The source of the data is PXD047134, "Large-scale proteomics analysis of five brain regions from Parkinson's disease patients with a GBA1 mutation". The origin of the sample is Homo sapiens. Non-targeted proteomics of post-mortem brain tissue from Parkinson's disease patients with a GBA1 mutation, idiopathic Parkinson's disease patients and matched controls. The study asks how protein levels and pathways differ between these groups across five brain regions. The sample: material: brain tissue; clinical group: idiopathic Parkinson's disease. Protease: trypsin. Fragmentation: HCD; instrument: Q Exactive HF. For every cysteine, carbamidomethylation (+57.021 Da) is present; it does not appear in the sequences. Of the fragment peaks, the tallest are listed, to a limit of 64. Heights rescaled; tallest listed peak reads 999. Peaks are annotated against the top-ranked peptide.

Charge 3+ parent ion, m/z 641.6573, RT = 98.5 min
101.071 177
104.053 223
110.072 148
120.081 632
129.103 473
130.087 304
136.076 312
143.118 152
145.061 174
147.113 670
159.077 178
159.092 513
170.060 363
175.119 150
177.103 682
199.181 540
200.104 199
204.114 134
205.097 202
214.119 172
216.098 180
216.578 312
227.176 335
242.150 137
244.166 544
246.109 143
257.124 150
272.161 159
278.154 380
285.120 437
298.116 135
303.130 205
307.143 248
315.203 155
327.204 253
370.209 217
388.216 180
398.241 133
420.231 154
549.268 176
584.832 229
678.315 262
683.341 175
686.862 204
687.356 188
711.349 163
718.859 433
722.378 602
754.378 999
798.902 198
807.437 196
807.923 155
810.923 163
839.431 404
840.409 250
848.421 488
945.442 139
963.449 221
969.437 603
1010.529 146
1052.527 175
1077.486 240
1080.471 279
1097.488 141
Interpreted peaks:
y1 +K: 147.113
y2 +M: 278.154
y11++: 683.341
y12++ +A: 718.859
y13++ +A: 754.378
y14++ +I: 810.923
y15++ +G: 839.431
b2 +SG: 145.061
b3 +T: 246.109
b4 +G: 303.130
y1-H2O: 129.103
y1-NH3: 130.087
y12-CH4SO++: 686.862
y13-CH4SO++: 722.378
y15-CH4SO++: 807.437
b4-H2O: 285.120
GTG internal: 216.098
GIA internal: 242.150
TGI internal: 272.161
imm Q: 101.071
imm M: 104.053
Ranked matches:
1) SGTGIAAM(ox)SVMRPEQIMK, probability 0.50
2) SGTGIAAMSVM(ox)RPEQIMK, probability 0.40
Precursor neutral mass: 1921.950 Da
Likely co-fragmented peptide: GFNDGLEELCK (2+), giving b2 205.097, y2 307.143, y3 420.231, y4 549.268, y5 678.315, y7 848.421, y8 963.449, y9 1077.486